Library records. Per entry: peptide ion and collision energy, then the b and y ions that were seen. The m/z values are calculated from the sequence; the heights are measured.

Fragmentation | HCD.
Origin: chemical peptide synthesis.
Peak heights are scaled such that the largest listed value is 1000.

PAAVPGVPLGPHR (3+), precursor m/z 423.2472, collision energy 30
169.097, 176 (b2)
175.119, 255 (y1)
233.630, 69 (y4^2)
240.134, 491 (b3)
290.172, 60 (y5^2)
338.698, 898 (y6^2)
339.203, 692 (b4)
409.231, 209 (y3)
465.269, 186 (y9^2)
466.252, 854 (y4)
493.277, 616 (b6)
579.336, 534 (y5)
592.345, 204 (b7)
676.389, 1000 (y6)

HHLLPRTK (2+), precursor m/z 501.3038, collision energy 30
147.113, 29 (y1)
251.150, 66 (b4^2)
275.125, 295 (b2)
388.209, 40 (b3)
428.251, 8 (b7^2)
432.774, 482 (y7^2)
501.314, 1000 (y4)
614.398, 132 (y5)
727.482, 465 (y6)
864.541, 133 (y7)

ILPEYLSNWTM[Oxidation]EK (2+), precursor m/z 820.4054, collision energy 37
147.113, 216 (y1)
227.175, 402 (b2)
276.155, 274 (y2)
423.191, 723 (y3)
453.271, 15 (b4)
524.238, 881 (y4)
616.334, 41 (b5)
707.321, 67 (y11^2)
710.318, 443 (y5)
824.361, 333 (y6)
911.393, 1000 (y7)
1024.477, 474 (y8)
1187.540, 515 (y9)
1316.583, 207 (y10)
1413.635, 106 (y11)

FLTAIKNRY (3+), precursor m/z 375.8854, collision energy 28
182.081, 14 (y1)
261.160, 60 (b2)
290.664, 56 (y4^2)
338.182, 14 (y2)
347.206, 194 (y5^2)
362.207, 13 (b3)
382.724, 263 (y6^2)
433.245, 1000 (b4)
433.248, 1000 (y7^2)
452.225, 241 (y3)
489.790, 575 (y8^2)
580.320, 459 (y4)
693.404, 274 (y5)
764.441, 181 (y6)
865.489, 45 (y7)

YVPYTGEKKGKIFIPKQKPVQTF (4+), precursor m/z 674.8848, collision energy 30
166.086, 79 (y1)
263.139, 246 (b2)
267.134, 109 (y2)
395.193, 22 (y3)
536.811, 126 (y9^2)
587.026, 9 (y15^3)
591.314, 46 (y5)
593.353, 27 (y10^2)
626.340, 15 (b11^2)
629.724, 24 (y16^3)
682.882, 129 (b12^2)
691.745, 33 (y18^3)
719.409, 37 (y6)
723.429, 136 (y12^2)
725.428, 153 (y19^3)
779.782, 80 (y20^3)
812.133, 1000 (y21^3)
815.988, 17 (y14^2)
845.156, 12 (y22^3)
847.467, 23 (y7)
880.035, 17 (y15^2)
975.562, 8 (y8)
1037.115, 13 (y18^2)
1072.615, 150 (y9)
1087.638, 36 (y19^2)
1169.170, 12 (y20^2)
1185.699, 12 (y10)
1364.757, 16 (b12)

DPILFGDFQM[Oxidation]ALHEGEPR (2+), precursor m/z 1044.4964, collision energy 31
175.119, 33 (y1)
213.087, 236 (b2)
272.172, 560 (y2)
326.171, 1000 (b3)
401.214, 26 (y3)
439.255, 490 (b4)
458.236, 301 (y4)
586.324, 169 (b5)
587.278, 143 (y5)
643.345, 86 (b6)
724.337, 344 (y6)
758.372, 36 (b7)
837.421, 132 (y7)
881.914, 34 (y15^2)
908.458, 147 (y8)
1055.494, 74 (y9)
1183.552, 40 (y10)
1330.621, 26 (y11)
1502.669, 97 (y13)

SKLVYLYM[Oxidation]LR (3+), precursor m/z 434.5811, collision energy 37
175.119, 1000 (y1)
216.134, 426 (b2)
288.203, 580 (y2)
299.655, 49 (y4^2)
329.218, 314 (b3)
428.287, 468 (b4)
434.252, 105 (b7^2)
435.238, 931 (y3)
591.350, 314 (b5)
598.302, 919 (y4)
704.434, 57 (b6)
711.386, 171 (y5)

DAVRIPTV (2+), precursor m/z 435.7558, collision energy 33
118.086, 350 (y1)
187.071, 295 (b2)
219.134, 86 (y2)
221.624, 74 (b4^2)
278.166, 42 (b5^2)
286.140, 45 (b3)
316.187, 253 (y3)
326.692, 45 (b6^2)
377.216, 6 (b7^2)
429.271, 41 (y4)
442.241, 1000 (b4)
555.325, 880 (b5)
585.372, 392 (y5)
652.378, 10 (b6)
684.440, 669 (y6)
753.425, 316 (b7)
755.477, 22 (y7)

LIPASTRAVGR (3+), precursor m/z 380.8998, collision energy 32
175.119, 50 (y1)
227.175, 41 (b2)
232.140, 15 (y2)
279.677, 5 (y5^2)
330.201, 17 (y6^2)
331.209, 10 (y3)
373.717, 172 (y7^2)
402.246, 42 (y4)
409.236, 448 (y8^2)
457.762, 1000 (y9^2)
514.304, 10 (y10^2)
558.347, 3 (y5)
746.427, 3 (y7)
817.464, 2 (y8)

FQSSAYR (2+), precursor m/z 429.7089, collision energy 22
175.119, 29 (y1)
248.629, 3 (y4^2)
276.134, 361 (b2)
338.182, 21 (y2)
356.175, 55 (y6^2)
363.166, 33 (b3)
409.219, 30 (y3)
496.251, 109 (y4)
583.283, 1000 (y5)
711.342, 61 (y6)

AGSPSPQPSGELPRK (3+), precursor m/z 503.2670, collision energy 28
129.066, 124 (b2)
147.113, 5 (y1)
200.637, 17 (y3^2)
216.098, 200 (b3)
257.179, 86 (y4^2)
313.151, 24 (b4)
350.211, 42 (y6^2)
393.727, 7 (y7^2)
400.183, 18 (b5)
400.267, 215 (y3)
442.253, 427 (y8^2)
506.283, 31 (y9^2)
513.351, 90 (y4)
554.809, 1000 (y10^2)
598.325, 382 (y11^2)
625.294, 7 (b7)
642.393, 35 (y5)
646.852, 702 (y12^2)
690.367, 119 (y13^2)
699.415, 171 (y6)
718.878, 87 (y14^2)
786.447, 91 (y7)
883.500, 686 (y8)
1011.558, 21 (y9)
1108.611, 43 (y10)
1195.643, 5 (y11)

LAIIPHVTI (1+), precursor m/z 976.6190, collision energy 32
185.128, 108 (b2)
298.213, 298 (b3)
411.297, 42 (b4)
469.277, 138 (y4)
508.349, 22 (b5)
566.330, 1000 (y5)
645.408, 146 (b6)
679.414, 69 (y6)
744.477, 173 (b7)
845.524, 41 (b8)

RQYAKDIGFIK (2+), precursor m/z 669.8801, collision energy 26
147.113, 303 (y1)
260.197, 348 (y2)
285.167, 55 (b2)
407.265, 81 (y3)
438.240, 94 (b7^2)
448.230, 53 (b3)
464.287, 121 (y4)
519.267, 108 (b4)
540.285, 336 (b9^2)
577.371, 821 (y5)
596.827, 675 (b10^2)
647.362, 220 (b5)
692.398, 80 (y6)
762.389, 1000 (b6)
875.473, 148 (b7)
932.495, 113 (b8)
1079.563, 311 (b9)
1192.647, 145 (b10)